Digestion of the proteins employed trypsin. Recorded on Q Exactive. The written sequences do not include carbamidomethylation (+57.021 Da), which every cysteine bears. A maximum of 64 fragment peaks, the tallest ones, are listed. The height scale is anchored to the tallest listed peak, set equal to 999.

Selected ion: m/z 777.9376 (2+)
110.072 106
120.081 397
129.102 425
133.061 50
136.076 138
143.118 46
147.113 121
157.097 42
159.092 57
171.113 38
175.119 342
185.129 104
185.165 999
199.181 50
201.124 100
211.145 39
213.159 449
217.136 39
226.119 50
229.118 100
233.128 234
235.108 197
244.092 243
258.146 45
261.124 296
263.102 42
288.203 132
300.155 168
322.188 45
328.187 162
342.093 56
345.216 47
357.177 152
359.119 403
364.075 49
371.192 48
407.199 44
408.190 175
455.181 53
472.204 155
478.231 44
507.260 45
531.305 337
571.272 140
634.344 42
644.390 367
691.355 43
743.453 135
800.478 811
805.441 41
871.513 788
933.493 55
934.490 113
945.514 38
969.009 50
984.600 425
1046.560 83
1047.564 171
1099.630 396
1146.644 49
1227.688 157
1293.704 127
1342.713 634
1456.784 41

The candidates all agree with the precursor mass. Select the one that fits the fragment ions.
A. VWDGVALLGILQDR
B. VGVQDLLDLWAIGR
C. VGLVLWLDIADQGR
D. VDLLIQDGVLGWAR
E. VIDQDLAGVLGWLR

E
b and y ion matches: 1 for A, 2 for B, 2 for C, 3 for D and 14 for E.

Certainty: 99%
Assignments: 129.102 int. GV-CO; 143.118 int. LG-CO; 157.097 int. GV; 159.092 imm W; 171.113 int. LG; 175.119 y1; 185.129 int. LA; 185.165 a2; 201.124 int. ID-CO; 213.159 b2; 229.118 int. ID; 244.092 int. DQ; 288.203 y2; 300.155 int. DLA; 328.187 b3; 357.177 int. IDQ; 359.119 int. DQD; 472.204 int. IDQD; 531.305 y4; 571.272 b5; 644.390 y5; 743.453 y6; 800.478 y7; 871.513 y8; 984.600 y9; 1099.630 y10; 1227.688 y11; 1342.713 y12